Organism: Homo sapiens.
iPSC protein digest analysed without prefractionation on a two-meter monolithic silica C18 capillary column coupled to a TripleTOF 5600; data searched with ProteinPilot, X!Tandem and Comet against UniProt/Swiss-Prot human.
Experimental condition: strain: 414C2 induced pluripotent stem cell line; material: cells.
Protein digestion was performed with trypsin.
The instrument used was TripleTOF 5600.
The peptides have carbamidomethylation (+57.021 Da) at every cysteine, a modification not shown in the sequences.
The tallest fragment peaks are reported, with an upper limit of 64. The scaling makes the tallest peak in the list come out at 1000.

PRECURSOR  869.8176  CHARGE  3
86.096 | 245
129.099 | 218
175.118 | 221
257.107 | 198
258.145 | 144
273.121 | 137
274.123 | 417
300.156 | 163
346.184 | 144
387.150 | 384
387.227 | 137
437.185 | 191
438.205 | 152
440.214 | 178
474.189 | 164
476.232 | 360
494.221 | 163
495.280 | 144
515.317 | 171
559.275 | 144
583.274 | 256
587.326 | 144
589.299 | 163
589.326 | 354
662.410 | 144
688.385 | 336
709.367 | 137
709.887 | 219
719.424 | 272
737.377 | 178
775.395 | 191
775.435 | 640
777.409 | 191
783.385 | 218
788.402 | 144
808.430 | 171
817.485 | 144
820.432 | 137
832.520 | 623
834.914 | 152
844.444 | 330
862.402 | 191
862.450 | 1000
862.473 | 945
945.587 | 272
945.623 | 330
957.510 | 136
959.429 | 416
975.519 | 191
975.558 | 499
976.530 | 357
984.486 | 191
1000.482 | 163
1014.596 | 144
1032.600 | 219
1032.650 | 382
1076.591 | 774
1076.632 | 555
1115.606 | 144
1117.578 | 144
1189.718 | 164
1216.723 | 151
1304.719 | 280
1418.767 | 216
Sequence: KVSSLFGILSPSSDLTLSSVLWDR (near certain, 99%)
Formula: C118H191N29O37; Precursor mass error: +13.6 ppm; Explained intensity: 36%; Bond coverage: 12 of 23; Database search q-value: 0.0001; From protein: Nuclear pore complex protein Nup133 (NUP133, Q8WUM0); Residues: 258-281; Protein's organism: Homo sapiens; Precursor neutral mass: 2606.431 Da; Order not fixed by the main ion series: K1-L5, F6-L9, P11-D14, W22-D23
Ion assignments: {"y7": 862.450, "y9": 1076.591, "internal PSSD": 387.150, "y3": 476.232, "y5": 688.385, "y7-H2O": 844.444, "b9": 945.587, "imm(L/I)": 86.096, "y1": 175.118, "b10": 1032.600, "b14^2+": 709.887, "b14": 1418.767, "y6": 775.395, "y8": 975.519, "b16-NH3^2+": 808.430, "b5": 515.317, "y4": 589.299, "b10-H2O": 1014.596, "y14^2+": 788.402, "y2-NH3": 273.121, "internal VSSL": 387.227, "y8-H2O": 957.510}